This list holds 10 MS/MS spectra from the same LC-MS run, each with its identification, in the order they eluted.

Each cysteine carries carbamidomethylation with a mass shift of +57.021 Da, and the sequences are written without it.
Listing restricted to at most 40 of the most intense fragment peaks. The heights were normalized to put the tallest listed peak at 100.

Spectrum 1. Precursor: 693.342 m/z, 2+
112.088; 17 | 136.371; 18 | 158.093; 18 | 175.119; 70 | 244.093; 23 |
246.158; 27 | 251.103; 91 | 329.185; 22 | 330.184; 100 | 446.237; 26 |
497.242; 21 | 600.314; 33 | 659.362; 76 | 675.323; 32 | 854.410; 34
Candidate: GEGLGTPDGRPSSR
Match confidence: strong, 90%
Could also be: n/a
Calculated monoisotopic mass: 1384.6695 Da
Intensity explained: 56%
From protein: Lantibiotic modification protein (MXAN_2857, Q1D8F5)
Species: Myxococcus xanthus
Fragment matches:
* 175.119 = y1 +R
* 446.237 = y4 +PSS
* 659.362 = y6 +GR
* 600.314 = y12²⁺
* 244.093 = b3 +GEG
* 158.093 = y1-NH3
* 854.410 = y8-NH3
* 497.242 = b6-H2O
* 329.185 = int(GLGT)
* 112.088 = Imm-R-NH3

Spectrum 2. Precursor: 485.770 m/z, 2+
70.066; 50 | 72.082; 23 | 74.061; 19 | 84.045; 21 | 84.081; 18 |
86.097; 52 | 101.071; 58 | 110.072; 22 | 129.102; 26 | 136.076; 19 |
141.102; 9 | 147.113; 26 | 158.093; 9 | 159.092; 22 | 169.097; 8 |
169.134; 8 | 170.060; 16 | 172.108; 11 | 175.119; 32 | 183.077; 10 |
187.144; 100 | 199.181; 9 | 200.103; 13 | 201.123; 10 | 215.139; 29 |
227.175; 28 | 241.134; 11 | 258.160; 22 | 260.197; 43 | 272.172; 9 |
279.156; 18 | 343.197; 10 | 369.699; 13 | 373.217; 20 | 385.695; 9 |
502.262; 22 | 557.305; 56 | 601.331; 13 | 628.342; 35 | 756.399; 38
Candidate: TLQAPSTPR
Match confidence: very strong, 99%
Could also be: n/a
Calculated monoisotopic mass: 969.5243 Da
Intensity explained: 63%
From protein: Phosphonate-binding protein (MXAN_5978, Q1CZR0)
Species: Myxococcus xanthus
Fragment matches:
* 175.119 = y1 +R
* 272.172 = y2 +P
* 373.217 = y3 +T
* 557.305 = y5 +PS
* 279.156 = y5²⁺
* 628.342 = y6 +A
* 756.399 = y7 +Q
* 215.139 = b2 +TL
* 343.197 = b3 +Q
* 158.093 = y1-NH3
* 369.699 = y7-H2O²⁺
* 74.061 = a1
* 187.144 = a2
* 141.102 = int(AP-CO)
* 169.097 = int(AP)
* 172.108 = int(QA-CO)
* 200.103 = int(QA)
* 70.066 = Imm-P
* 84.045 = Imm-Q-NH3
* 86.097 = Imm-L/I
* 101.071 = Imm-Q

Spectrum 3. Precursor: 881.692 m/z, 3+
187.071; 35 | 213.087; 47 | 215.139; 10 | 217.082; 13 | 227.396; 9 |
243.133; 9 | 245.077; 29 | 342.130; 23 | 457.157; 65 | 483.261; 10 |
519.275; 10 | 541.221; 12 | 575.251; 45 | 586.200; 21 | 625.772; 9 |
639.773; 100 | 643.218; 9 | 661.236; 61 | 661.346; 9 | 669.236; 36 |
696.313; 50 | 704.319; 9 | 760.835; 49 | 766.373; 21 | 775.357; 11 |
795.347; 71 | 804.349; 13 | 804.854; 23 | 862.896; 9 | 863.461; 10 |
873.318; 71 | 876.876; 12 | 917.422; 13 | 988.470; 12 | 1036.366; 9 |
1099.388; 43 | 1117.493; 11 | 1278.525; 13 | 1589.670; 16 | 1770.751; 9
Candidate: RGPAHAAEEDDELESYPDPDEDEG
Match confidence: strong, 90%
Could also be: n/a
Calculated monoisotopic mass: 2642.0528 Da
Intensity explained: 83%
From protein: HTH OST-type domain-containing protein (MXAN_0030, Q1DGB0)
Species: Myxococcus xanthus
Fragment matches:
* 661.236 = y6
* 873.318 = y8 +PD
* 1036.366 = y9 +Y
* 519.275 = b5
* 661.346 = b7 +AA
* 575.251 = b11²⁺
* 1278.525 = b12 +E
* 639.773 = b12²⁺
* 696.313 = b13²⁺ +L
* 760.835 = b14²⁺ +E
* 804.349 = b15²⁺ +S
* 1770.751 = b16 +Y
* 187.071 = y2-H2O
* 643.218 = y6-H2O
* 1589.670 = b15-H2O
* 795.347 = b15-H2O²⁺
* 876.876 = b16-H2O²⁺
* 213.087 = int(PD)
* 215.139 = int(EL-CO)
* 217.082 = int(ES)
* 243.133 = int(EL)
* 245.077 = int(ED)
* 342.130 = int(PDE)
* 457.157 = int(DPDE)
* 586.200 = int(PDEDE)
* 669.236 = int(PDPDED)
* 804.854 = b15²⁺ iso1

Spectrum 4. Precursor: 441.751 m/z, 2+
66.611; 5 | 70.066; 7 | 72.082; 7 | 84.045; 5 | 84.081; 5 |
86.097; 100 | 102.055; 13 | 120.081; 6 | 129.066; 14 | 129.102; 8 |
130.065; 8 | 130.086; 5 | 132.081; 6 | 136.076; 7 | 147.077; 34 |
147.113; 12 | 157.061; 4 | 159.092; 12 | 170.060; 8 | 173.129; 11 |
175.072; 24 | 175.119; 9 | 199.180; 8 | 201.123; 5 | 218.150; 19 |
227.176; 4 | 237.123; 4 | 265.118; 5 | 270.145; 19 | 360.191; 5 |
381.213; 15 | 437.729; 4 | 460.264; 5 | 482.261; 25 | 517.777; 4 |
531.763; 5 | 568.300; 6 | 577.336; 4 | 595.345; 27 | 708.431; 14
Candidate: SSLLTYAK
Match confidence: very strong, 99%
Could also be: n/a
Calculated monoisotopic mass: 881.4858 Da
Intensity explained: 72%
From protein: Peptidase, S9B (Dipeptidyl peptidase IV) subfamily (MXAN_6038, Q1CZK0)
Species: Myxococcus xanthus
Fragment matches:
* 147.113 = y1 +K
* 218.150 = y2 +A
* 381.213 = y3 +Y
* 482.261 = y4 +T
* 595.345 = y5 +L
* 708.431 = y6 +L
* 175.072 = b2 +SS
* 129.102 = y1-H2O
* 130.086 = y1-NH3
* 201.123 = y2-NH3
* 577.336 = y5-H2O
* 157.061 = b2-H2O
* 270.145 = b3-H2O
* 147.077 = a2
* 199.180 = int(LL-CO)
* 227.176 = int(LL)
* 237.123 = int(TY-CO)
* 265.118 = int(TY)
* 84.081 = Imm-K-NH3
* 86.097 = Imm-L/I
* 136.076 = Imm-Y

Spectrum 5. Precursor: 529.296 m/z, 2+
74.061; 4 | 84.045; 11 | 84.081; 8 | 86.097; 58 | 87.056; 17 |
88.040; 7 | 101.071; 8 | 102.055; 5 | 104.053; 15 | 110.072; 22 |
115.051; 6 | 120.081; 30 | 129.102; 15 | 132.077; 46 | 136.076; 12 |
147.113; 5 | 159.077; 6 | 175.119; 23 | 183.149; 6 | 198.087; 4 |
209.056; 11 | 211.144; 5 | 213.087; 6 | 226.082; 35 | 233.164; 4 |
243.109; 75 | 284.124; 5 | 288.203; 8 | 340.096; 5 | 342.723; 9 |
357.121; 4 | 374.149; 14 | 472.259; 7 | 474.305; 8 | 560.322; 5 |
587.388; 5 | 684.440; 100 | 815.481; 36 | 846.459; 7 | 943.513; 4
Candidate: NQMPLSVLR
Match confidence: very strong, 99%
Could also be: n/a
Calculated monoisotopic mass: 1056.5750 Da
Intensity explained: 66%
From protein: Transcriptional regulator (MXAN_5814, Q1D072)
Species: Myxococcus xanthus
Fragment matches:
* 175.119 = y1 +R
* 288.203 = y2 +L
* 474.305 = y4 +SV
* 587.388 = y5 +L
* 684.440 = y6 +P
* 342.723 = y6²⁺
* 815.481 = y7 +M
* 243.109 = b2 +NQ
* 374.149 = b3 +M
* 226.082 = b2-NH3
* 357.121 = b3-NH3
* 87.056 = a1
* 183.149 = int(PL-CO)
* 211.144 = int(PL)
* 84.045 = Imm-Q-NH3
* 86.097 = Imm-L/I
* 101.071 = Imm-Q
* 104.053 = Imm-M

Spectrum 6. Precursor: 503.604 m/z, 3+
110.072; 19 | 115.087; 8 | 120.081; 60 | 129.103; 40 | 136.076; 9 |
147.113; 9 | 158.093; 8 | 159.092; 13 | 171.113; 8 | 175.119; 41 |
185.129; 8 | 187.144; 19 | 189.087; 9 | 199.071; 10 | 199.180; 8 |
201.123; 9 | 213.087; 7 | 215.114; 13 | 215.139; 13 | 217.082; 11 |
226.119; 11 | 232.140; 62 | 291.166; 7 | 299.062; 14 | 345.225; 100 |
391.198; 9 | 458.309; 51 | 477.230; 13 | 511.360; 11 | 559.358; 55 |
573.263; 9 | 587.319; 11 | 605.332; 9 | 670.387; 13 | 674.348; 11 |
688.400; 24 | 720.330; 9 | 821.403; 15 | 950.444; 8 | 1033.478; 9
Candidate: KFDLTSEETLIGR
Match confidence: very strong, 99%
Could also be: n/a
Calculated monoisotopic mass: 1507.7882 Da
Intensity explained: 73%
From protein: diguanylate cyclase (MXAN_4029, Q1D565)
Species: Myxococcus xanthus
Fragment matches:
* 175.119 = y1 +R
* 232.140 = y2 +G
* 345.225 = y3 +I
* 458.309 = y4 +L
* 559.358 = y5 +T
* 688.400 = y6 +E
* 391.198 = b3 +KFD
* 605.332 = b5 +LT
* 821.403 = b7 +SE
* 950.444 = b8 +E
* 158.093 = y1-NH3
* 215.114 = y2-NH3
* 670.387 = y6-H2O
* 587.319 = b5-H2O
* 674.348 = b6-H2O
* 1033.478 = b9-H2O
* 171.113 = int(IG)
* 187.144 = int(LT-CO)
* 189.087 = int(TS)
* 199.071 = int(SE-H2O)
* 215.139 = int(LT)
* 217.082 = int(SE)
* 120.081 = Imm-F

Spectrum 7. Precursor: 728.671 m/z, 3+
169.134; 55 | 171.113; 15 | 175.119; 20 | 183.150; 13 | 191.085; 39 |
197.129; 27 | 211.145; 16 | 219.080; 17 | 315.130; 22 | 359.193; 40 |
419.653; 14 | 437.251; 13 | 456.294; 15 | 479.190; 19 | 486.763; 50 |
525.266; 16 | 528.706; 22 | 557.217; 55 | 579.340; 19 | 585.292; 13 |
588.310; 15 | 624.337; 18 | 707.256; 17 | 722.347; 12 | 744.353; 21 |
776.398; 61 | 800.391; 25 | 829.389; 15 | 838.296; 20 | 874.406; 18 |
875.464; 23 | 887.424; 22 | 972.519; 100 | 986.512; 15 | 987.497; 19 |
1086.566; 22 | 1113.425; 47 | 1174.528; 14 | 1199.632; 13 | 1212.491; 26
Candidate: GMDHHEMFAGVPVAEQVMAK
Match confidence: strong, 90%
Could also be: n/a
Calculated monoisotopic mass: 2182.9962 Da
Intensity explained: 55%
From protein: Pyridine nucleotide-disulphide oxidoreductase (MXAN_3962, Q1D5D1)
Species: Myxococcus xanthus
Fragment matches:
* 776.398 = y7
* 875.464 = y8 +V
* 972.519 = y9 +P
* 486.763 = y9²⁺
* 707.256 = b6
* 838.296 = b7 +M
* 419.653 = b7²⁺
* 528.706 = b9²⁺ +FA
* 1113.425 = b10 +G
* 557.217 = b10²⁺
* 1212.491 = b11 +V
* 169.134 = int(VP-CO)
* 171.113 = int(VA)
* 197.129 = int(VP)
* 525.266 = int(PVAEQ)
* 624.337 = int(PVAEQV)

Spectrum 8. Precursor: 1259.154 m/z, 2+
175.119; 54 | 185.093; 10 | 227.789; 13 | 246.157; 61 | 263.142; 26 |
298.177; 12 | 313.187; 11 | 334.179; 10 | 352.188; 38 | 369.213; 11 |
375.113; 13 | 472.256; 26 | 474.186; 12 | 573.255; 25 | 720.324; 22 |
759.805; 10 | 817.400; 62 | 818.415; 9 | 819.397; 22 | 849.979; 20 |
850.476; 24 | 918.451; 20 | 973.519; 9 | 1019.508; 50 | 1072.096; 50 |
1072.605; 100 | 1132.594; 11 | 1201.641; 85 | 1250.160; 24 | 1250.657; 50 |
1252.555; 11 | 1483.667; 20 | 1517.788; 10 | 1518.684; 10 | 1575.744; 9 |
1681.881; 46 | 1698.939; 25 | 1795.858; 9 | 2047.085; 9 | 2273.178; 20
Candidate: DSGDVVFVPALAGLGAPHWRPEAR
Match confidence: strong, 90%
Could also be: n/a
Calculated monoisotopic mass: 2516.2924 Da
Intensity explained: 63%
From protein: Glycerol kinase (glpK, Q1CXI5)
Species: Myxococcus xanthus
Fragment matches:
* 175.119 = y1 +R
* 246.157 = y2 +A
* 472.256 = y4 +PE
* 1698.939 = y16
* 849.979 = y16²⁺
* 1072.096 = y20²⁺
* 1201.641 = y23²⁺ +SGD
* 375.113 = b4
* 474.186 = b5 +V
* 573.255 = b6 +V
* 720.324 = b7 +F
* 819.397 = b8 +V
* 1681.881 = y16-NH3
* 1250.160 = precursor-H2O²⁺
* 1250.657 = precursor-NH3²⁺
* 313.187 = int(ALAG)
* 850.476 = y16²⁺ iso1
* 1072.605 = y20²⁺ iso1

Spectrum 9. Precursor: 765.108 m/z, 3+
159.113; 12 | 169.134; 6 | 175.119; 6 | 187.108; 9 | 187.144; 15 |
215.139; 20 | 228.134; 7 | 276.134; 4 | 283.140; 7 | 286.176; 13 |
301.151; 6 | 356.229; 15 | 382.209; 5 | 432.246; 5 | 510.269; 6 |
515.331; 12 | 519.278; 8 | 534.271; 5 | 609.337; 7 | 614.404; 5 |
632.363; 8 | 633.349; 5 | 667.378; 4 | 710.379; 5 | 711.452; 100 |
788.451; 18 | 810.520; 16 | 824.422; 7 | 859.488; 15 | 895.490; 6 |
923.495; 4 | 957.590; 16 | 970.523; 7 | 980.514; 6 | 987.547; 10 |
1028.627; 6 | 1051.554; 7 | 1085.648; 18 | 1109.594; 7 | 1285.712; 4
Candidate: TLAPGQVQVTGGVGAFVPVGALVR
Match confidence: very strong, 99%
Could also be: n/a
Calculated monoisotopic mass: 2292.2954 Da
Intensity explained: 65%
From protein: Lipoprotein (MXAN_3957, Q1D5D6)
Species: Myxococcus xanthus
Fragment matches:
* 175.119 = y1 +R
* 515.331 = y5
* 614.404 = y6 +V
* 711.452 = y7 +P
* 356.229 = y7²⁺
* 810.520 = y8 +V
* 957.590 = y9 +F
* 1028.627 = y10 +A
* 1085.648 = y11 +G
* 215.139 = b2 +TL
* 286.176 = b3 +A
* 667.378 = b7
* 1109.594 = b12
* 187.144 = a2
* 228.134 = int(QV)
* 276.134 = int(GAF)
* 283.140 = int(PGQ)
* 382.209 = int(PGQV)
* 510.269 = int(PGQVQ)
* 609.337 = int(PGQVQV)

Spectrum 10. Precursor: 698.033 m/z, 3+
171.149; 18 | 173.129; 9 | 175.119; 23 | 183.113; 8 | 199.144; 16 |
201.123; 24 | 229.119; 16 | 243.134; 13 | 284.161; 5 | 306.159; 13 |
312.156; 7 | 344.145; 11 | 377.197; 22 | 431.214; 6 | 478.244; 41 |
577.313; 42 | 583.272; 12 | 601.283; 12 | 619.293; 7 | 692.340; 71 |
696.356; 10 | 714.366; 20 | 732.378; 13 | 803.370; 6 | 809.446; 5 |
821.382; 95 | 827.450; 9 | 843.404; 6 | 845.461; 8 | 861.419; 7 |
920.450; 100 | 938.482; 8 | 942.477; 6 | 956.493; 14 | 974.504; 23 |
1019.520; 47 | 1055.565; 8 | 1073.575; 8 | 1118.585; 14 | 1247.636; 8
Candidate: LSETSTLLEVVVEDVTAMR
Match confidence: very strong, 99%
Could also be: n/a
Calculated monoisotopic mass: 2091.0769 Da
Intensity explained: 92%
From protein: Uncharacterized protein (MXAN_3953, Q1D5E0)
Species: Myxococcus xanthus
Fragment matches:
* 175.119 = y1 +R
* 306.159 = y2 +M
* 377.197 = y3 +A
* 478.244 = y4 +T
* 577.313 = y5 +V
* 692.340 = y6 +D
* 821.382 = y7 +E
* 920.450 = y8 +V
* 1019.520 = y9 +V
* 1118.585 = y10 +V
* 1247.636 = y11 +E
* 201.123 = b2 +LS
* 431.214 = b4 +ET
* 619.293 = b6 +ST
* 732.378 = b7 +L
* 845.461 = b8 +L
* 974.504 = b9 +E
* 1073.575 = b10 +V
* 803.370 = y7-H2O
* 183.113 = b2-H2O
* 312.156 = b3-H2O
* 601.283 = b6-H2O
* 714.366 = b7-H2O
* 827.450 = b8-H2O
* 956.493 = b9-H2O
* 1055.565 = b10-H2O
* 173.129 = a2
* 171.149 = int(VV-CO)
* 199.144 = int(VV)
* 229.119 = int(EV)
* 243.134 = int(LE)
* 344.145 = int(VED)

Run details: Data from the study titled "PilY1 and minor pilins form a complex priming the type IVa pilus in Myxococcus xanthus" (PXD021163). Organism of origin: Myxococcus xanthus DK 1622. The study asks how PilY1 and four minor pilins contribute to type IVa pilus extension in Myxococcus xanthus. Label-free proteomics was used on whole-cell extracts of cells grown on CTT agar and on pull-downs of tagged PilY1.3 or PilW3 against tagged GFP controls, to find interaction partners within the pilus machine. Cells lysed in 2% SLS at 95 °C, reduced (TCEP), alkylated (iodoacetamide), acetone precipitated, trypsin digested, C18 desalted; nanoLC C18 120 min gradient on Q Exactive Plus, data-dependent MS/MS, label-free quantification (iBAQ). Digested with trypsin.